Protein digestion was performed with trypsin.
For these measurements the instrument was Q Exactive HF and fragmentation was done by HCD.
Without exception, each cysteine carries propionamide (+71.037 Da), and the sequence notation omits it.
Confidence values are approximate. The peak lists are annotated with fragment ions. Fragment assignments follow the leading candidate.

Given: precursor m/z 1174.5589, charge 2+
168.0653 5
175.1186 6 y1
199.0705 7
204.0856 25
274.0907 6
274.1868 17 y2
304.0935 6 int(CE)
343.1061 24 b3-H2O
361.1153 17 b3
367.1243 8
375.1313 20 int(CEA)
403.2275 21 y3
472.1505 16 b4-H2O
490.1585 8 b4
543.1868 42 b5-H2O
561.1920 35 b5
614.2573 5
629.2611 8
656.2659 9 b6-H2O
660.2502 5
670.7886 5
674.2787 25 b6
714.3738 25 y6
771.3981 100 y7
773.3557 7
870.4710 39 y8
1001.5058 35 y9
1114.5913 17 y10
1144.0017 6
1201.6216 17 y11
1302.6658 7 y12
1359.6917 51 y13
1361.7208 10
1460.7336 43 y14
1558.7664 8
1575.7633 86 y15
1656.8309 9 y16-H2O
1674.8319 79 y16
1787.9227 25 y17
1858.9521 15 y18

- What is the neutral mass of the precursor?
  Neutral mass = 2 × (m/z − 1.00728) = 2347.103 Da.

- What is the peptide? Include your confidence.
  EGCEAIVDTGTSLMVGPVDEVR
Match confidence: 0.99
Lower-ranked matches: nothing close